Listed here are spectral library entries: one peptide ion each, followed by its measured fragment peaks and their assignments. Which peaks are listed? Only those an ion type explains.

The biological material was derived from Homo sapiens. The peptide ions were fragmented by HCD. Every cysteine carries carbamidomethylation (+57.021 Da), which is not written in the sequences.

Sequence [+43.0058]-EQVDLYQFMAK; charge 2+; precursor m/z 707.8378
101.071	92 (immonium Q)
102.055	40 (immonium E)
120.081	65 (immonium F)
129.102	37 (y1-H2O)
130.086	19 (y1-NH3)
136.076	67 (immonium Y)
145.061	28 (a1)
147.113	45 (y1)
173.056	100 (b1)
200.140	34 (y2-H2O)
201.123	20 (y2-NH3)
218.149	47 (y2)
273.119	16 (a2)
301.114	62 (b2)
349.190	36 (y3)
496.257	57 (y4)
520.238	20 (int DLYQ)
624.317	37 (y5)
787.380	38 (y6)
1015.499	20 (y8)
Assignment confidence: almost certain, 99%

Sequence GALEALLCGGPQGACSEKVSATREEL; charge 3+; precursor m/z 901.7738
201.087	12 (int EA)
226.119	21 (int PQ)
242.150	45 (b3)
243.133	31 (y2-H2O)
275.080	15 (int CGG)
283.140	19 (int GPQ)
314.170	47 (int ALE)
353.182	18 (b4-H2O)
371.193	20 (b4)
414.235	15 (a5)
424.219	21 (b5-H2O)
442.229	50 (b5)
527.317	17 (a6)
537.305	10 (b6-H2O)
546.288	12 (y4)
555.314	39 (b6)
647.336	17 (y5)
668.398	10 (b7)
718.372	23 (y6)
768.869	17 (y14^2)
805.405	100 (y7)
824.385	10 (y15-NH3^2)
872.919	9 (y16-NH3^2)
881.425	54 (y16^2)
904.473	47 (y8)
909.936	40 (y17^2)
938.447	64 (y18^2)
1009.461	10 (y19-H2O^2)
1009.953	26 (y19-NH3^2)
1018.464	82 (y19^2)
1032.568	34 (y9)
1075.006	46 (y20^2)
1131.548	16 (y21^2)
1132.048	24 (y21^2 13C)
1161.615	15 (y10)
1167.066	12 (y22^2)
1248.643	29 (y11)
1408.674	43 (y12)
1479.709	22 (y13)
1536.732	52 (y14)
1761.852	9 (y16)
1875.890	10 (y18)
Assignment confidence: almost certain, 99%

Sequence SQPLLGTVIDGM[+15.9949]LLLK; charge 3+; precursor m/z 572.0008
101.072	8 (immonium Q)
129.103	27 (y1-H2O)
130.086	25 (y1-NH3)
147.113	43 (y1)
173.129	12 (int TV-CO)
183.149	56 (int PL-CO)
199.072	16 (b2-NH3)
199.181	9 (int LL-CO)
201.124	17 (int TV)
211.144	62 (int PL)
216.098	91 (b2)
227.175	6 (int LL)
229.119	13 (int ID)
260.196	26 (y2)
318.149	6 (int GM[+15.9949]L)
320.091	17 (int DGM[+15.9949])
324.228	25 (int PLL)
373.281	12 (y3)
381.249	9 (int PLLG)
408.222	9 (b4-H2O)
426.236	12 (b4)
433.177	20 (int IDGM[+15.9949])
482.299	9 (int PLLGT)
486.366	9 (y4)
521.308	10 (b5-H2O)
539.320	17 (b5)
581.363	11 (int PLLGTV)
596.338	11 (b6)
626.428	16 (y6-CH4SO)
679.378	33 (b7-H2O)
690.424	54 (y6)
697.392	20 (b7)
740.941	6 (y14-H2O^2)
741.452	52 (y7-CH4SO)
778.444	19 (b8-H2O)
779.438	9 (b8-NH3)
796.451	11 (b8)
805.450	100 (y7)
854.538	32 (y8-CH4SO)
918.534	58 (y8)
1017.597	8 (y9)
1175.661	11 (y11)
Assignment confidence: almost certain, 99%

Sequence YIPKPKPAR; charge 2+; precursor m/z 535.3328
136.076	92 (immonium Y)
175.119	9 (y1)
226.156	38 (int PK)
249.160	13 (a2)
284.683	9 (y5^2)
343.210	20 (y3)
348.730	5 (y6^2)
397.257	56 (y7^2)
453.799	16 (y8^2)
568.358	100 (y5)
599.360	6 (b5)
696.454	5 (y6)
776.476	5 (y7-NH3)
793.506	96 (y7)
906.591	10 (y8)
Assignment confidence: almost certain, 99%

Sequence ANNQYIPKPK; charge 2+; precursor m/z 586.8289
129.103	23 (y1-H2O)
136.076	8 (immonium Y)
147.113	7 (y1)
169.061	9 (b2-NH3)
186.088	24 (b2)
226.156	64 (y2-H2O)
243.110	16 (int NQ)
244.166	87 (y2)
283.104	12 (b3-NH3)
300.131	12 (b3)
339.239	7 (int IPK)
357.153	4 (int NNQ)
372.262	10 (y3)
406.172	8 (int NQY)
411.161	7 (b4-NH3)
428.189	10 (b4)
451.301	6 (y4-H2O)
469.315	100 (y4)
485.771	3 (y8-NH3^2)
494.287	10 (y8^2)
542.796	4 (y9-NH3^2)
551.307	4 (y9^2)
551.810	4 (y9^2 13C)
574.225	10 (b5-NH3)
578.312	12 (p-NH3^2)
582.400	33 (y5)
591.254	12 (b5)
687.311	6 (b6-NH3)
745.463	49 (y6)
856.495	10 (y7-NH3)
873.523	14 (y7)
970.532	5 (y8-NH3)
987.562	14 (y8)
Assignment confidence: almost certain, 99%